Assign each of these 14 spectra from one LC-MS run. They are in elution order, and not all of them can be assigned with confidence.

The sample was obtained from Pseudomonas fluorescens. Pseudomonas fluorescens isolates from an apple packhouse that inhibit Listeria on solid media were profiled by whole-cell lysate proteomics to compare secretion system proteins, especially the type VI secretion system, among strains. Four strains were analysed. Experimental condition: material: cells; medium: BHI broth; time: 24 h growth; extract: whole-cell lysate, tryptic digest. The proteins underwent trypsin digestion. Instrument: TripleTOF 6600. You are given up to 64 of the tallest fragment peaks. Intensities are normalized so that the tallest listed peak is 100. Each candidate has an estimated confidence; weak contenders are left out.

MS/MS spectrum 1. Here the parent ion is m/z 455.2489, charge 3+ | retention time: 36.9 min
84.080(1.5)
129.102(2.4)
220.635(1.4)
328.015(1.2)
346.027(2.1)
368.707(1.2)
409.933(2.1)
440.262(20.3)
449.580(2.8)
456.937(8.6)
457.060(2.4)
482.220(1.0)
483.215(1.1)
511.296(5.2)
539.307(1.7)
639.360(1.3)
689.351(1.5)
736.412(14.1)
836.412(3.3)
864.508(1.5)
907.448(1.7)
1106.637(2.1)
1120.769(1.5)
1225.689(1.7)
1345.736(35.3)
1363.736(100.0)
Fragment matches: y4 (440.262), y4^2 (220.635), y5 +A (511.296), y6 +Q (639.360), y7 +P (736.412), y7^2 (368.707), y8 +K (864.508), y10 +EL (1106.637), b4-H2O (482.220), b4-NH3 (483.215), b7-NH3 (836.412), b8-NH3 (907.448), precursor-NH3^3 (449.580), precursor (1363.736), Imm-K-NH3 (84.080)
What it could be: {"QEELKPQAPAPR": "secure, 99%"}

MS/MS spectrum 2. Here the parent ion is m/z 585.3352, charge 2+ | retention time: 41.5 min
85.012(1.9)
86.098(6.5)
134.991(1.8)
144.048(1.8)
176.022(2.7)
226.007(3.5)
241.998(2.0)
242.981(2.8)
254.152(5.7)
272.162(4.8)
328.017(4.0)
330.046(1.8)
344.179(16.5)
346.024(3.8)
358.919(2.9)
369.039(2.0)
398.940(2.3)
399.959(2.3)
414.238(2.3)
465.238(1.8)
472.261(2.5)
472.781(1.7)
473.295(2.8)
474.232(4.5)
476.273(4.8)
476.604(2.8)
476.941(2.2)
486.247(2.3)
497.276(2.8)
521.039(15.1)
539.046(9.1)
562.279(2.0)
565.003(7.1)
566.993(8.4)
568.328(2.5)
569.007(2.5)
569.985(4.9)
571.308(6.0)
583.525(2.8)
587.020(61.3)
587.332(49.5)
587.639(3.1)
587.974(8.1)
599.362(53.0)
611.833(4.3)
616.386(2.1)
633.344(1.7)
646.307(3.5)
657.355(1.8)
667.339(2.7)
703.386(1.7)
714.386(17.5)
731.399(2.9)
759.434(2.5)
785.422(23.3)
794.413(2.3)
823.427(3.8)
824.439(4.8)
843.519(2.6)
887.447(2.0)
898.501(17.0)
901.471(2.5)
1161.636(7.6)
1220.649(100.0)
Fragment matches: y6 (599.362), y7 +D (714.386), y8 +A (785.422), y9 +L (898.501), b3 +ASI (272.162), b6 +LAD (571.308), y4-NH3 (414.238), b3-H2O (254.152), Imm-L/I (86.098)
What it could be: {"ASILADPAGARK": "probable, 90%"}

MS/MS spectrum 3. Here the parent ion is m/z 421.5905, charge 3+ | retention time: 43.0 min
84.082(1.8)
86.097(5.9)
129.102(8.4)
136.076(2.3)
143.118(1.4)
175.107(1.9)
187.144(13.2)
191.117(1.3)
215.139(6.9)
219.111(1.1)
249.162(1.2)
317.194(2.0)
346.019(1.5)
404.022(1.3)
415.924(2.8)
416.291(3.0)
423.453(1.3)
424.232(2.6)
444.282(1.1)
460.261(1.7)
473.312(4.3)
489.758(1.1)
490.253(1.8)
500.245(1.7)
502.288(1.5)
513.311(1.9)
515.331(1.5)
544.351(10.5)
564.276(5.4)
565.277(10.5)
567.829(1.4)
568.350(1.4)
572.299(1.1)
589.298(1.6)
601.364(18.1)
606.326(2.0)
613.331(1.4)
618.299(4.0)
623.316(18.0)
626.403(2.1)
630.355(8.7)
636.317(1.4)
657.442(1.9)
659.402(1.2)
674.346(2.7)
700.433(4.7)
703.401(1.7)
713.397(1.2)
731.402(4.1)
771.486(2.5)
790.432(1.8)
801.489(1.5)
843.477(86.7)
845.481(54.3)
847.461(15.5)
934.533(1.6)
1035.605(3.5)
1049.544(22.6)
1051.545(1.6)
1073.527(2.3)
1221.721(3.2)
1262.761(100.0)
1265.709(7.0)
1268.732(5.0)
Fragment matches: y3 +IKR (416.291), y4 +Q (544.351), y5 +I (657.442), y6 +N (771.486), y7 +Y (934.533), y8 +T (1035.605), y9^2 +V (567.829), b5 (606.326), b7 +IQ (847.461), b7^2 (424.232), b5-NH3 (589.298), Imm-L/I (86.097), Imm-Y (136.076)
What it could be: {"KVTYNIQIKR": "probable, 90%"}

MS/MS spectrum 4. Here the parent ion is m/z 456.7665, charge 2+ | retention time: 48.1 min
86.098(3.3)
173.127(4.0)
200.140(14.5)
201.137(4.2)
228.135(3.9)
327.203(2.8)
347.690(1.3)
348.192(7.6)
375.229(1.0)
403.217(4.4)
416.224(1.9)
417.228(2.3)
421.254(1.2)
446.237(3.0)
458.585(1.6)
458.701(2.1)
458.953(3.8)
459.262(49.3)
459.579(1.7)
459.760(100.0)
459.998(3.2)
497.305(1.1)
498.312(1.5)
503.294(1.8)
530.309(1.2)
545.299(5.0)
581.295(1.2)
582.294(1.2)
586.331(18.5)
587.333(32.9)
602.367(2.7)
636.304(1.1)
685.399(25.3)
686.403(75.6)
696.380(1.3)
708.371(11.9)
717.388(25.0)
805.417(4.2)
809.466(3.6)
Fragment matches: y4 (416.224), y6 +GI (586.331), y7 +V (685.399), b2 +NI (228.135), b3 +V (327.203), b5 +GI (497.305), a2 (200.140), Imm-L/I (86.098)
What it could be: {"NIVGIGSPR": "probable, 90%"}

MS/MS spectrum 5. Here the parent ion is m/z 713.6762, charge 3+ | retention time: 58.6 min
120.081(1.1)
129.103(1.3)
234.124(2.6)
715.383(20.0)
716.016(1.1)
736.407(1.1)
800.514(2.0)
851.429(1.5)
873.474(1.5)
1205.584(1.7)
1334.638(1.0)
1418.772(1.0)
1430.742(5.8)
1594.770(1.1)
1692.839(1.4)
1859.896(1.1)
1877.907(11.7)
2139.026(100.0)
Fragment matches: y6 (736.407), y7 +D (851.429), y11 (1205.584), y12 +E (1334.638), y15 +VMK (1692.839), y17 +GQ (1877.907), y1-H2O (129.103), y17-H2O (1859.896), a2 (234.124), precursor (2139.026), Imm-F (120.081)
What it could be: {"NFGQVMKEGPAEDFANKEK": "probable, 90%"}

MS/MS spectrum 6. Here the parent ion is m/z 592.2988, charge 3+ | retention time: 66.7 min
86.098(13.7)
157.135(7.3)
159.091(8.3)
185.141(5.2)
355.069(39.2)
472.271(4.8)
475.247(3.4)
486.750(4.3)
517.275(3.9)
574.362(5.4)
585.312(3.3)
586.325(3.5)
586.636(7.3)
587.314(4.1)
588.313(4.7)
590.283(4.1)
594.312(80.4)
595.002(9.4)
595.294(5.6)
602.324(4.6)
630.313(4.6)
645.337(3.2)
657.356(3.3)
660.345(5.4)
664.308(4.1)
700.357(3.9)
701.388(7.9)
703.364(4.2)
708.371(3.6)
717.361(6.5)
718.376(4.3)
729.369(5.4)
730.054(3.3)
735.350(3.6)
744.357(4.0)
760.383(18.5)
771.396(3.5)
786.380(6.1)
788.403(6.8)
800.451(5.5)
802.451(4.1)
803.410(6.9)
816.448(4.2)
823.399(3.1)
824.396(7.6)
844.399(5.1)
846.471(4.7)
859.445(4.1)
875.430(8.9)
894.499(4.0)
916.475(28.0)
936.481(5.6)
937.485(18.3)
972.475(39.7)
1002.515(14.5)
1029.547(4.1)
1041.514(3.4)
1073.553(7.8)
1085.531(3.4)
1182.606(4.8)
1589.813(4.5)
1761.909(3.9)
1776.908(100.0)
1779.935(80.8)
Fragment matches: y4 (517.275), y5 +A (588.313), y6 +E (717.361), y7 +A (788.403), y8 +S (875.430), y9 +P (972.475), y9^2 (486.750), y11 +PL (1182.606), b6 (803.410), b6-NH3 (786.380), b9-NH3 (1041.514), Imm-L/I (86.098), Imm-W (159.091)
What it could be: {"WYDKPLPSAEALC[Carbamidomethyl]PK": "secure, 99%"}

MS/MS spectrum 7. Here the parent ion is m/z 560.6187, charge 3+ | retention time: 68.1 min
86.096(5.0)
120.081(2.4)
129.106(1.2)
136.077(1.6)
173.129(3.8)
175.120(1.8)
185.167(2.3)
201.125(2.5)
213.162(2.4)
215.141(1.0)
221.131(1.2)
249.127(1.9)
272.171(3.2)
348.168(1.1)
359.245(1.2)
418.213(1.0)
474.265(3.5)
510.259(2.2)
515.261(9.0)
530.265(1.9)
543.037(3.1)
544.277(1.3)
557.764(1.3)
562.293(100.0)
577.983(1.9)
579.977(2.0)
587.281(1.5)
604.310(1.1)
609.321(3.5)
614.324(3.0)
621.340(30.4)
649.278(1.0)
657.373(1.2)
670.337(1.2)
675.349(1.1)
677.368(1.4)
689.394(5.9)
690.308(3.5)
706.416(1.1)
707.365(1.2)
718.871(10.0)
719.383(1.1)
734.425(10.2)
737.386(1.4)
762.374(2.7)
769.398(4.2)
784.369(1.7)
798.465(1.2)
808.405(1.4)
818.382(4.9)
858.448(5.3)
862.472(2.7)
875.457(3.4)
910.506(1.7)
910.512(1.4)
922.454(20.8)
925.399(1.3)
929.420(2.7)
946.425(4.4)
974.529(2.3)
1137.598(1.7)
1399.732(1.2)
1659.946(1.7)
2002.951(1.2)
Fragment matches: y1 +R (175.120), y3 +AL (359.245), y4 +D (474.265), y5 +F (621.340), y6 +I (734.425), y7 +Q (862.472), b6 (690.308), b8 +QQ (946.425), b9^2 +I (530.265), y5-NH3 (604.310), y12-H2O^2 (737.386), Imm-L/I (86.096), Imm-F (120.081)
What it could be: {"STRESEQQIFDALR": "secure, 99%"}

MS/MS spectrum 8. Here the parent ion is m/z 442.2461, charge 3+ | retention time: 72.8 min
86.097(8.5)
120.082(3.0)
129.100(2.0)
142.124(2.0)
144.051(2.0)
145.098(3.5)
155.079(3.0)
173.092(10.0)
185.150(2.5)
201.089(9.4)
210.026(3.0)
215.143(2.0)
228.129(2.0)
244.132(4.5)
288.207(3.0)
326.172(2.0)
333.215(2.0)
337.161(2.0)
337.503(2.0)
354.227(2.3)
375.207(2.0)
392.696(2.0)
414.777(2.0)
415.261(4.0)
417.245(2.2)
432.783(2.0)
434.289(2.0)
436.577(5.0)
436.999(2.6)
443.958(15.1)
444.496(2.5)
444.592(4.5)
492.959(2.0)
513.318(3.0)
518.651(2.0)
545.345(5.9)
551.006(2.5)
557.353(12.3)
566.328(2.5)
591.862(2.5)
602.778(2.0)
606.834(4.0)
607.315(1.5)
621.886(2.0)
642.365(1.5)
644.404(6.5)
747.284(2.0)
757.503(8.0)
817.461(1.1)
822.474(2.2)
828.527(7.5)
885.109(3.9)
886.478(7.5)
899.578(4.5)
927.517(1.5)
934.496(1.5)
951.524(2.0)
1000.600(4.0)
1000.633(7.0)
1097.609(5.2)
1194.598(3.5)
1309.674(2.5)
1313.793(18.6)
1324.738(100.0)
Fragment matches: y3 +SVK (333.215), y6^2 +FKV (354.227), y7 +D (822.474), y9 +FQ (1097.609), b3 +LNF (375.207), y4-NH3 (415.261), y10-NH3 (1194.598), precursor-NH3^3 (436.577), precursor (1324.738), Imm-L/I (86.097), Imm-F (120.082)
What it could be: {"LNFQDFKVSVK": "probable, 90%"}

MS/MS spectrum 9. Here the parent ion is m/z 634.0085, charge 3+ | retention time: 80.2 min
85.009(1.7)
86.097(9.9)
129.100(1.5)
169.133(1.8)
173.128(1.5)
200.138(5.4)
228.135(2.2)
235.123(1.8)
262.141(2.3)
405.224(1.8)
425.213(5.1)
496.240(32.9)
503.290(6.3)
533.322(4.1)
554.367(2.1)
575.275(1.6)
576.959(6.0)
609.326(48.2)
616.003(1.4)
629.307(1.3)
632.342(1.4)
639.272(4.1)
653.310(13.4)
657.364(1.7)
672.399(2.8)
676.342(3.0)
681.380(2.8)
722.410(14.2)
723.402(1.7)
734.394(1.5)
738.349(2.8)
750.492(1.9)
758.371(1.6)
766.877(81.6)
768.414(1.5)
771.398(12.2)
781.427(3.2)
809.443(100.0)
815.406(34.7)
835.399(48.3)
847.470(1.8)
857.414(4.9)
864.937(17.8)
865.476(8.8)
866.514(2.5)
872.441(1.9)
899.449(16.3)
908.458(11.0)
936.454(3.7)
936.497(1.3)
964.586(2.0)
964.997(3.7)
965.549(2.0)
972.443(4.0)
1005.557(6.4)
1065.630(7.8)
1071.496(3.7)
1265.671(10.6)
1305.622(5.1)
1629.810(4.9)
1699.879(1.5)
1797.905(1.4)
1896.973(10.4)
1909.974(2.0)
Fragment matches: y4 (639.272), y5 +V (738.349), y6 +P (835.399), y7 +T (936.454), b5 (554.367), b7 +PV (750.492), b9 +DV (964.586), b10 +T (1065.630), b10^2 (533.322), y4-CH4SO (575.275), y6-CH4SO (771.398), Imm-L/I (86.097)
What it could be: {"ALLKQPVDVTPVWM[Oxidation]MR": "uncertain, 55%", "ALLKQPVDVTPVWMM[Oxidation]R": "outside chance, 35%"}
The peaks do not settle the modification site.

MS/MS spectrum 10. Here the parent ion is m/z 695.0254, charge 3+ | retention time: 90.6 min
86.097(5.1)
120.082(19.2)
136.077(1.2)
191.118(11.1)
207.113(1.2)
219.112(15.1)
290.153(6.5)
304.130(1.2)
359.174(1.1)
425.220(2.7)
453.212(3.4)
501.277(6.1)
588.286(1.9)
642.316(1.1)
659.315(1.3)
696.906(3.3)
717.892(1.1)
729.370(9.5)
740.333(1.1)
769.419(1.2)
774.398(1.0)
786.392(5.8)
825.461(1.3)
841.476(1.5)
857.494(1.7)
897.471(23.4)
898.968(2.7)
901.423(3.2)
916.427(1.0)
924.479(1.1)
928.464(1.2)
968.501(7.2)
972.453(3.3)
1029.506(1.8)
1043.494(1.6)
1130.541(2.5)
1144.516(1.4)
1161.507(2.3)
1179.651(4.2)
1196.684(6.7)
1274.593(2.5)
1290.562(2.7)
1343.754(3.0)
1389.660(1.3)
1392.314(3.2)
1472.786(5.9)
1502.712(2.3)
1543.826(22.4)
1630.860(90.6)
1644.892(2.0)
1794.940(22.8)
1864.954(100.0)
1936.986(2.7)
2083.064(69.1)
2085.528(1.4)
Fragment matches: y7 (857.494), y10 +PEL (1196.684), y11 +F (1343.754), y12 +E (1472.786), y13 +A (1543.826), y14 +S (1630.860), y15^2 +Y (897.471), y16 +A (1864.954), y17^2 +A (968.501), b2 +FA (219.112), b3 +A (290.153), b4 +Y (453.212), b7 +SAE (740.333), y6-NH3 (769.419), y10-NH3 (1179.651), y16-NH3^2 (924.479), a2 (191.118), a4 (425.220), precursor (2083.064), Imm-L/I (86.097), Imm-F (120.082), Imm-Y (136.077)
What it could be: {"FAAYSAEFPELANELVRR": "secure, 99%"}

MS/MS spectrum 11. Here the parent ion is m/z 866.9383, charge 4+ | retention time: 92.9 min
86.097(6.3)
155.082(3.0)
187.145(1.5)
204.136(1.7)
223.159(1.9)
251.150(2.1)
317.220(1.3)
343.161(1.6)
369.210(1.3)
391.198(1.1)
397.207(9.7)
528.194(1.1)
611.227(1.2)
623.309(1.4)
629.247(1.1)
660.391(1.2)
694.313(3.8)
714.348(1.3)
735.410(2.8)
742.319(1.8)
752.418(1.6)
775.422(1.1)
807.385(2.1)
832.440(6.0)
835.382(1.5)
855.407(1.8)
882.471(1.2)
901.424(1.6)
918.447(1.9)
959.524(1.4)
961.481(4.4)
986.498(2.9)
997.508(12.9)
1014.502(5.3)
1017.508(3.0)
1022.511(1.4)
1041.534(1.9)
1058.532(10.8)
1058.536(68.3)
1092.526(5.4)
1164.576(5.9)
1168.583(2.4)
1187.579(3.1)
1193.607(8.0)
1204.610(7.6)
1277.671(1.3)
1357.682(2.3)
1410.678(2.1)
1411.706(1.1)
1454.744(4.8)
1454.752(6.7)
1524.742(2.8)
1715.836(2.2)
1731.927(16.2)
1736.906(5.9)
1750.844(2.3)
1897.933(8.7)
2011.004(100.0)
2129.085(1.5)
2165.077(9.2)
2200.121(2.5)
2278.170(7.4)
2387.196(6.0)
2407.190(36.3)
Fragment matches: y2 +GK (204.136), y3 +I (317.220), y6 +ETI (660.391), y7 +D (775.422), y8 +G (832.440), y9 +E (961.481), y10 +P (1058.536), y11 +E (1187.579), y13 +GL (1357.682), y14 +P (1454.744), y28^3 (986.498), b2 +HL (251.150), b8 (735.410), b9 +F (882.471), b10 +D (997.508), b17 (1750.844), b18 +F (1897.933), b19 +I (2011.004), b21 +PG (2165.077), b22 +L (2278.170), b23 +E (2407.190), b12-H2O (1204.610), a2 (223.159), int PG (155.082), int PGLE (397.207), int PEGDE (528.194), Imm-L/I (86.097)
What it could be: {"HLGTVGGLFDPQGERGEFIPGLEPEGDETIIGK": "secure, 99%"}

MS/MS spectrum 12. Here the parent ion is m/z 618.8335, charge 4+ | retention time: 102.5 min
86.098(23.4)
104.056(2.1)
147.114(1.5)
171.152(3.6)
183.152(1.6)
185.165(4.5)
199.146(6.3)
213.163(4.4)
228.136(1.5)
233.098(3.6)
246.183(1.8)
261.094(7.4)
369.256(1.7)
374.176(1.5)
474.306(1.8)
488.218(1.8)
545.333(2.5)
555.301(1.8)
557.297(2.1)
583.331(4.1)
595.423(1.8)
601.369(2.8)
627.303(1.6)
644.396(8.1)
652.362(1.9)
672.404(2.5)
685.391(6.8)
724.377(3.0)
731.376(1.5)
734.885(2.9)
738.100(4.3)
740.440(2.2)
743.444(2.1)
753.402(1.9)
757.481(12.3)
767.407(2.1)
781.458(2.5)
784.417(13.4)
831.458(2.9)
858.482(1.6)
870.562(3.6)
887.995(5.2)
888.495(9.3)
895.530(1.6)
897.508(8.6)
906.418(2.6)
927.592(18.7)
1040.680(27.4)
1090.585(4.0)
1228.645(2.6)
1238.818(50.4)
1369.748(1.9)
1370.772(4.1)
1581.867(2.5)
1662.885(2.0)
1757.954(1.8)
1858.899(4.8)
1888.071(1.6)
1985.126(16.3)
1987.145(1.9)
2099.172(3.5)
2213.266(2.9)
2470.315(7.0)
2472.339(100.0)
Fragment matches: y9 (1090.585), y14^2 (831.458), y15^2 +L (887.995), y16 +I (1888.071), y17 +P (1985.126), y18 +N (2099.172), y19^3 +I (738.100), b2 +ME (261.094), b3 +I (374.176), b4 +N (488.218), b17^3 (652.362), y15-NH3 (1757.954), a2 (233.098), precursor (2472.339), Imm-L/I (86.098), Imm-M (104.056), y15^2+i (888.495)
What it could be: {"MEINPILNTIKDLSERSETIR": "probable, 90%"}

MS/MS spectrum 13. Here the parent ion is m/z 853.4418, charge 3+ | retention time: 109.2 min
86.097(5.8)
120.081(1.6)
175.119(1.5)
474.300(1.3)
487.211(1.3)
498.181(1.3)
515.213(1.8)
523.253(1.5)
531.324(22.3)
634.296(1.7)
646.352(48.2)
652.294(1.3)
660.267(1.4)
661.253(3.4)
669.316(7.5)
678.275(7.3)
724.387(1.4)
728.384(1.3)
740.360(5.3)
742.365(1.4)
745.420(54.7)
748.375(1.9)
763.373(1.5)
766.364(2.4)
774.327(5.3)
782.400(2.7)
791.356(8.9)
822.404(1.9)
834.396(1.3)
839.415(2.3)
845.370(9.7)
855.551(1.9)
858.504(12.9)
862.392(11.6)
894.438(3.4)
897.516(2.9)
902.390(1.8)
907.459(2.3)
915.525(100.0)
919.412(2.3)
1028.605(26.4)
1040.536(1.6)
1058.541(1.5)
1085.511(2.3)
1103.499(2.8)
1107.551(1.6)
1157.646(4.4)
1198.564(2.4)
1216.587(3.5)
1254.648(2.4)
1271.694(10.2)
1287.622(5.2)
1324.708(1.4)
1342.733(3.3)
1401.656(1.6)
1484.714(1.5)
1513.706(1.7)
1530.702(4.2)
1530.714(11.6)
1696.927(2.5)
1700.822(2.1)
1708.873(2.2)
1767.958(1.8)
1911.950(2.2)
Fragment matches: y1 +R (175.119), y4 +SVL (474.300), y5 +G (531.324), y6 +D (646.352), y7 +V (745.420), y8 +L (858.504), y9 +G (915.525), y10 +L (1028.605), y11 +E (1157.646), b14 (1401.656), b15 +E (1530.702), b17 +LG (1700.822), y7-NH3 (728.384), y9-H2O (897.516), b6-NH3 (660.267), b12-NH3 (1198.564), Imm-L/I (86.097)
What it could be: {"NDNGLYLAGPSLADELGLVDGSVLR": "uncertain, 50%", "NDNGLYLAGPSLANELGLVDGSVLR as its M+1 isotope": "uncertain, 40%"}
Different peptides fit this precursor.

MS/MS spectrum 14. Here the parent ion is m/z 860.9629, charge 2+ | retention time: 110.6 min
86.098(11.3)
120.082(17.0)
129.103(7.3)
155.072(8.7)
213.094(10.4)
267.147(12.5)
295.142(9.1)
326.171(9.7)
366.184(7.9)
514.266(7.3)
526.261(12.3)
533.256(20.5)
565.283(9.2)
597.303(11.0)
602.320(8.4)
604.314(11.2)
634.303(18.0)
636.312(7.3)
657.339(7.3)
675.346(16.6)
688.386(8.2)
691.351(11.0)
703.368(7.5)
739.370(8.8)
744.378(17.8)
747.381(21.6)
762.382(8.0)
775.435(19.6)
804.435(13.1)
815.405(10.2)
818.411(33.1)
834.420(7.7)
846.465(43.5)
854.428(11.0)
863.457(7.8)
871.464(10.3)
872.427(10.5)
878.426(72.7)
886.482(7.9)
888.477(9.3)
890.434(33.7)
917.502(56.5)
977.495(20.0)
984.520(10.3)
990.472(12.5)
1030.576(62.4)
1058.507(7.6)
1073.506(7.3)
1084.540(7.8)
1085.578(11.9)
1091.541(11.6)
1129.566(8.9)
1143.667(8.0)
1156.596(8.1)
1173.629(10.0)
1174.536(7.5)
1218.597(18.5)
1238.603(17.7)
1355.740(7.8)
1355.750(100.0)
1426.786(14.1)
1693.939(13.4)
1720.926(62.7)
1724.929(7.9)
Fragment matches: y6 (688.386), y7 +S (775.435), y8 +A (846.465), y9 +A (917.502), y10 +I (1030.576), y11 +I (1143.667), y13 +PD (1355.750), y14 +A (1426.786), b2 +FF (295.142), b3 +A (366.184), b6 +PDI (691.351), b7 +I (804.435), a2 (267.147), precursor (1720.926), int PDI (326.171), Imm-L/I (86.098), Imm-F (120.082)
What it could be: {"FFAPDIIAASELLASR": "secure, 99%"}